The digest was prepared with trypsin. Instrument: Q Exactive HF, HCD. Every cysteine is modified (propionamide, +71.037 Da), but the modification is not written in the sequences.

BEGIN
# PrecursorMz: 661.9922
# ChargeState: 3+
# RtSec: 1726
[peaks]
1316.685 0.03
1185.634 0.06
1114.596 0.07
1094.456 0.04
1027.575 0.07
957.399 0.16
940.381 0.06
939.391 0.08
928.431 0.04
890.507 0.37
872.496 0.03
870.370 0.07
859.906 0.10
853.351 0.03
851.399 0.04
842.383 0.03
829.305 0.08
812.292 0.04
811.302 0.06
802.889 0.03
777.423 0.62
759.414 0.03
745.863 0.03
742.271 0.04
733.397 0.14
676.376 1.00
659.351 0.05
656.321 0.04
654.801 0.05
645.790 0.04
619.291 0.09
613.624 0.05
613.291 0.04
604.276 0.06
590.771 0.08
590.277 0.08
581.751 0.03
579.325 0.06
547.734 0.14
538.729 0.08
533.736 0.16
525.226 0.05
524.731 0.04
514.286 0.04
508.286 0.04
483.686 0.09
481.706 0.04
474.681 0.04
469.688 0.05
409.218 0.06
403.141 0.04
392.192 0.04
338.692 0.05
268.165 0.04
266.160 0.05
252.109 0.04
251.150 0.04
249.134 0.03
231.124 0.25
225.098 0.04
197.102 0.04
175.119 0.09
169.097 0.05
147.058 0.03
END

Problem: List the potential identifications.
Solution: KHNNCMASHLTPAVYAR
P(correct): 99%

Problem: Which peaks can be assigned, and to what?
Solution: 169.097 [int PA] | 175.119 [y1] | 197.102 [int SH-CO] | 225.098 [int SH] | 249.134 [b2-NH3] | 251.150 [int HL] | 252.109 [int HN] | 266.160 [b2] | 268.165 [int PAV] | 338.692 [y6^2] | 392.192 [y3-NH3] | 403.141 [int NNC] | 409.218 [y3] | 508.286 [y4] | 514.286 [y9^2] | 538.729 [b9-H2O^2] | 547.734 [b9^2] | 579.325 [y5] | 604.276 [b10^2] | 619.291 [y16^3] | 645.790 [b11-H2O^2] | 654.801 [b11^2] | 656.321 [prec-NH3^3] | 659.351 [y6-NH3] | 676.376 [y6] | 745.863 [y13^2] | 759.414 [y7-H2O] | 777.423 [y7] | 802.889 [y14^2] | 851.399 [y15-NH3^2] | 859.906 [y15^2] | 870.370 [b7] | 872.496 [y8-H2O] | 890.507 [y8] | 928.431 [y16^2] | 939.391 [b8-H2O] | 940.381 [b8-NH3] | 957.399 [b8] | 1027.575 [y9] | 1094.456 [b9] | 1114.596 [y10] | 1185.634 [y11] | 1316.685 [y12]